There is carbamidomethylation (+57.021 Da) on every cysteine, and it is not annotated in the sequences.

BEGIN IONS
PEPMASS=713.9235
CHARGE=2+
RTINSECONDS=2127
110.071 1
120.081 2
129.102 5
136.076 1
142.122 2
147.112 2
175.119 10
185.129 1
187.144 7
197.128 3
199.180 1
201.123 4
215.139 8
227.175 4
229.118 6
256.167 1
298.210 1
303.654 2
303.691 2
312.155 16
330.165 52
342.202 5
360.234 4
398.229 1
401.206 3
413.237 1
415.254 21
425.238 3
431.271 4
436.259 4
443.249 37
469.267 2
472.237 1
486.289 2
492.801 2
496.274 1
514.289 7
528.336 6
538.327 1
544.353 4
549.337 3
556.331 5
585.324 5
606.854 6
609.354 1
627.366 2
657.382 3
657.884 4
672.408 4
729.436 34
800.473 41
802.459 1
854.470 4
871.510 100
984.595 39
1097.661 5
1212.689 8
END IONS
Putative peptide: LTDLIAAGQLAGKR (confident, 99%)
Modifications: none
Formula: C62H111N19O19
Calculated monoisotopic mass: 1425.8304 Da
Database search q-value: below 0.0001
Residues whose order the peaks leave open: G12-K13
Peak labels:
y1: 175.119
int(IA): 185.129
a2: 187.144
b2-H2O: 197.128
int(LI-CO): 199.180
int(DL-CO): 201.123
b2: 215.139
int(LI): 227.175
int(DL): 229.118
int(IAA): 256.167
int(LIA): 298.210
b3-H2O: 312.155
b3: 330.165
int(DLI): 342.202
y3: 360.234
int(DLIA): 413.237
a4: 415.254
b4-H2O: 425.238
y4: 431.271
y9++: 436.259
b4: 443.249
y10++: 492.801
a5: 528.336
b5-H2O: 538.327
y5: 544.353
y11++: 549.337
b5: 556.331
y12++: 606.854
b6-H2O: 609.354
b6: 627.366
y13++: 657.382
y13++ iso1: 657.884
y6: 672.408
y7: 729.436
y8: 800.473
y9-NH3: 854.470
y9: 871.510
y10: 984.595
y11: 1097.661
y12: 1212.689

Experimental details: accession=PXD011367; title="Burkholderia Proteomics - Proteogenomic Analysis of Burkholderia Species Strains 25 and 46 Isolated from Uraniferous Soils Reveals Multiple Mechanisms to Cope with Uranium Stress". The material is from Burkholderia sp. H5.7(2011). Sample conditions: strain: SRS-46; genome: SAMN08567954; material: cells; treatment: uranyl nitrate; dose: 1000 µM uranium; time: 1 day; medium: 4 M medium with 0.04% yeast extract. Protease used: trypsin. Acquisition instrument: Q Exactive.